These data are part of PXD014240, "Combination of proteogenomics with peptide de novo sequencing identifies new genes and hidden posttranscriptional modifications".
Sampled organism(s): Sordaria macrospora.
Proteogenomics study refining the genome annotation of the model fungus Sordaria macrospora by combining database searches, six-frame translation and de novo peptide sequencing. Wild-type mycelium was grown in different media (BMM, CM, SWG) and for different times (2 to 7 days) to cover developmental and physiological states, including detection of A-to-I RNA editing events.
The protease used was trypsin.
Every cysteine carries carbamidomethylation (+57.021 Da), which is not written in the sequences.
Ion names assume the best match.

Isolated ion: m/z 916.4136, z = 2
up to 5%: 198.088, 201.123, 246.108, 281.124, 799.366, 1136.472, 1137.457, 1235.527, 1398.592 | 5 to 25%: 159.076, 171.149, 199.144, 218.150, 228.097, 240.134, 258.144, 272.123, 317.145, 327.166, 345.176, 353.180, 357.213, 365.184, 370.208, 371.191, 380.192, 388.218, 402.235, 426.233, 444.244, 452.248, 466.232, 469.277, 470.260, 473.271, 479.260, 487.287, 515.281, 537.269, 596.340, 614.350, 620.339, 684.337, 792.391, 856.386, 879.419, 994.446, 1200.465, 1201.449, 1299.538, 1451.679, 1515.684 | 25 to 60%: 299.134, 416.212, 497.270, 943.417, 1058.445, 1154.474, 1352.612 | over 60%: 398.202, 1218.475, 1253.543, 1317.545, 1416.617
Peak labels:
ion	m/z
y12	1317.545
y11	1218.475
y13	1416.617
y12-CH4SO	1253.543
b5-H2O	398.202
y11-CH4SO	1154.474
b6-H2O	497.270
y13-CH4SO	1352.612
b4-H2O	299.134
y10	1058.445
y9	943.417
b5	416.212
y6	684.337
b6	515.281
y4	466.232
b4	317.145
y10-CH4SO	994.446
y9-CH4SO	879.419
y8	856.386
a5	388.218
b7-H2O	596.340
y5	537.269
y3	365.184
y6-CH4SO	620.339
a6	487.287
int(SGT-H2O)	228.097
int(GTV-H2O)	240.134
y11-H2O	1200.465
int(VV)	199.144
y14	1515.684
int(SGTV)	345.176
y11-NH3	1201.449
b2	159.076
int(GTVV)	357.213
int(GTV)	258.144
y12-H2O	1299.538
y8-CH4SO	792.391
y14-CH4SO	1451.679
b7	614.350
y4-CH4SO	402.235
y2	218.150
int(VV-CO)	171.149
y5-CH4SO	473.271
b3-H2O	198.088
int(SGT)	246.108
y13-H2O	1398.592
y7	799.366
y2-NH3	201.123
Candidate: ASGTVVVCDSGDFATM[Oxidation]AK, near certain, 99%
Precursor mass error: -0.1 ppm | Backbone bonds with an ion: 14 of 17 | From protein: Transaldolase (SMACR_05032, A0A8S9A325) | Organism: Sordaria macrospora | Measured neutral mass: 1830.813 Da